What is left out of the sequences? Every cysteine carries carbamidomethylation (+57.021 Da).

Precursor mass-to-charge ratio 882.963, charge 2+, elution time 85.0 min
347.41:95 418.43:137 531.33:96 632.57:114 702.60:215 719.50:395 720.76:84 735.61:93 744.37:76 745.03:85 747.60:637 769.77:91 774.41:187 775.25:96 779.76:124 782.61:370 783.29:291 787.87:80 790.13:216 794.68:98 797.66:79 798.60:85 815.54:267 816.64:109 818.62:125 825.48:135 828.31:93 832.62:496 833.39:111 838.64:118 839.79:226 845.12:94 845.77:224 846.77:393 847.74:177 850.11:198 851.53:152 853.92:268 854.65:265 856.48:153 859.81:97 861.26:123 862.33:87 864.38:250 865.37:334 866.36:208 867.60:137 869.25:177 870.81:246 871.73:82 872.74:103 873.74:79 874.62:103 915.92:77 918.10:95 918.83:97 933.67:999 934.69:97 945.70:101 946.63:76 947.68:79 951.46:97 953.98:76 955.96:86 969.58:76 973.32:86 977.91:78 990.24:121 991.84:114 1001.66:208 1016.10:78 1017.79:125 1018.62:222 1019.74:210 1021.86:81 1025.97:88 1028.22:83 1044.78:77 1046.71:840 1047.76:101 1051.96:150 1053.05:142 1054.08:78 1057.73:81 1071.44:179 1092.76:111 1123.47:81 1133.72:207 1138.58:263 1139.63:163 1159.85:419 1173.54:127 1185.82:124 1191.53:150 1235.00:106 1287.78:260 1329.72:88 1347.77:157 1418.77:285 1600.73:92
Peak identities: 347.41 [y3] | 418.43 [y4] | 632.57 [y6] | 747.60 [y7] | 933.67 [y8] | 1046.71 [y9] | 1159.85 [y10] | 1287.78 [y11] | 783.29 [y13(2+)] | 719.50 [b6] | 832.62 [b7] | 1018.62 [b8] | 1133.72 [b9] | 1347.77 [b11] | 1418.77 [b12] | 815.54 [b7-NH3] | 1001.66 [b8-NH3] | 1329.72 [b11-H2O] | 816.64 [b7-NH3 isotope] | 934.69 [y8 isotope] | 1047.76 [y9 isotope]
Putative peptide: AENYQLLWDTIASLK, 0.99
Modified residues: none | Molecular formula: C81H125N19O25 | Calculated monoisotopic mass: 1763.9094 Da | Share of listed intensity explained: 38% | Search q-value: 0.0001 | Taxon: Mus musculus | Precursor neutral mass: 1763.911 Da | Order not shown by the fragments: A1-E2, N3-Y4, T10-I11, S13-K15

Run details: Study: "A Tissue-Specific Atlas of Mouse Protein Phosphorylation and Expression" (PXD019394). In terms of species, the sample is from Mus musculus. The sample: run type: fraction series; material: brain; extract: whole proteome, in-gel tryptic digest; fraction: 5. Digestion of the proteins employed trypsin. Tandem mass spectra were obtained on LTQ Orbitrap by means of CID fragmentation. Fragment m/z values are accurate only to about 0.5.